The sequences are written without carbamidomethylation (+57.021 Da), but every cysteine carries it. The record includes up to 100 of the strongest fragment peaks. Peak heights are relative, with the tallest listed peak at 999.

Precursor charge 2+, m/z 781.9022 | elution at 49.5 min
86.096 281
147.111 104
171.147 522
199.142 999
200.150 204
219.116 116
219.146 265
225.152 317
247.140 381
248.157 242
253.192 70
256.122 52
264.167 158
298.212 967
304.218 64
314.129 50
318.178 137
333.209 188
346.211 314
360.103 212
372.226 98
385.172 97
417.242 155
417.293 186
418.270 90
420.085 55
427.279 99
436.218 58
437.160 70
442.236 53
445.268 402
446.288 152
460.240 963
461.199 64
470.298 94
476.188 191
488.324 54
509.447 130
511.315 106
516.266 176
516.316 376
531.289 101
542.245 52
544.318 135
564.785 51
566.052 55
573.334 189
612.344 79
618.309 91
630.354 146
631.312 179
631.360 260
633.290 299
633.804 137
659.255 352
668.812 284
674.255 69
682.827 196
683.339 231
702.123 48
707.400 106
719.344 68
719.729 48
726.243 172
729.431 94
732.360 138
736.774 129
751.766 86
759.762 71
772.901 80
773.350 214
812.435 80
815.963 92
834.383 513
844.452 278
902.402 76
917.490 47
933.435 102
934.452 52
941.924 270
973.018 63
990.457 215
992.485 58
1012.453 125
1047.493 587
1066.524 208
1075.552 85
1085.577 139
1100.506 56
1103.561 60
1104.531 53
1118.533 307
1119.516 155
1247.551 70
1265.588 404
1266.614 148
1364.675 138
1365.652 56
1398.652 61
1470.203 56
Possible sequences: {"VVVFAGGVDTSAPDTK": 0.90}
Precursor mass error: -5.7 ppm
Cleavages seen: 13 of 15
Source protein: CCT-theta (L484_025149, W9RAQ1)
Protein positions: 237-252
Assignments: 147.111 y1; 248.157 y2; 460.240 y4; 618.309 y6; 719.344 y7; 834.383 y8; 933.435 y9; 990.457 y10; 1047.493 y11; 1118.533 y12; 1265.588 y13; 633.290 y13 2+; 1364.675 y14; 682.827 y14 2+; 732.360 y15 2+; 199.142 b2; 298.212 b3; 516.316 b5; 573.334 b6; 630.354 b7; 729.431 b8; 844.452 b9; 1103.561 b12; 442.236 y4-H2O; 1100.506 y12-H2O; 427.279 b4-H2O; 612.344 b7-H2O; 1085.577 b12-H2O; 1398.652 b15-H2O; 171.147 a2; 772.901 precursor-H2O 2+; 219.146 int(VF-CO); 247.140 int(VF); 314.129 int(PDT); 318.178 int(VFA); 346.211 int(VVF); 417.242 int(VVFA)

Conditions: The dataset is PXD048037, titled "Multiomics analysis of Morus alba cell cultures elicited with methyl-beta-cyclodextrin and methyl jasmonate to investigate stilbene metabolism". The sample comes from Morus alba. Conditions of this sample: material: suspension culture cells; extract: total protein, phenol extraction, tryptic digest; time: 72 h. Proteins were cut into peptides with trypsin. Run on 6550 iFunnel Q-TOF LC/MS, fragmented with CID.